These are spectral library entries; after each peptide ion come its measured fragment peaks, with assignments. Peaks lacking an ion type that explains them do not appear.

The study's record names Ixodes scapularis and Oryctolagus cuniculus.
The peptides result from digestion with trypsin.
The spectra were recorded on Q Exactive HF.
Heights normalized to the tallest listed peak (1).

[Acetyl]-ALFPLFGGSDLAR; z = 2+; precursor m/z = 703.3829
1) 120.082,1.000 imm. F
2) 175.120,0.087 y1
3) 183.150,0.436 int. PL-CO
4) 199.145,0.039 a2
5) 211.145,0.341 int. PL
6) 217.135,0.030 int. FP-CO
7) 227.141,0.853 b2
8) 245.131,0.036 int. FP
9) 246.157,0.025 y2
10) 346.215,0.062 a3
11) 358.215,0.085 int. LFP
12) 359.244,0.109 y3
13) 374.210,0.189 b3
14) 415.237,0.021 int. PLFG
15) 471.263,0.049 b4
16) 474.270,0.024 y4
17) 516.781,0.204 y10++
18) 561.305,0.032 y5
19) 590.315,0.030 y11++
20) 618.323,0.123 y6
21) 675.347,0.513 y7
22) 822.416,0.631 y8
23) 935.501,0.163 y9
24) 1014.552,0.016 y10-H2O
25) 1015.537,0.014 y10-NH3
26) 1032.555,0.513 y10
Chance of being right: 0.99

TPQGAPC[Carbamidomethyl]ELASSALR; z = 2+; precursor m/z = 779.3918
1) 171.114,0.098 a2
2) 175.120,0.319 y1
3) 226.120,0.162 int. PQ
4) 257.126,0.099 int. QGA
5) 283.142,0.095 int. PQG
6) 288.206,0.249 y2
7) 309.157,0.102 b3-H2O
8) 354.179,0.098 int. PQGA
9) 384.190,0.096 b4
10) 427.232,0.119 a5
11) 437.218,0.169 b5-H2O
12) 455.227,0.204 b5
13) 552.284,0.101 b6
14) 587.320,0.127 y6-NH3
15) 604.346,0.121 y6
16) 717.427,0.096 y7
17) 1103.561,1.000 y10
18) 1174.594,0.102 y11
19) 1231.621,0.230 y12
Chance of being right: 0.99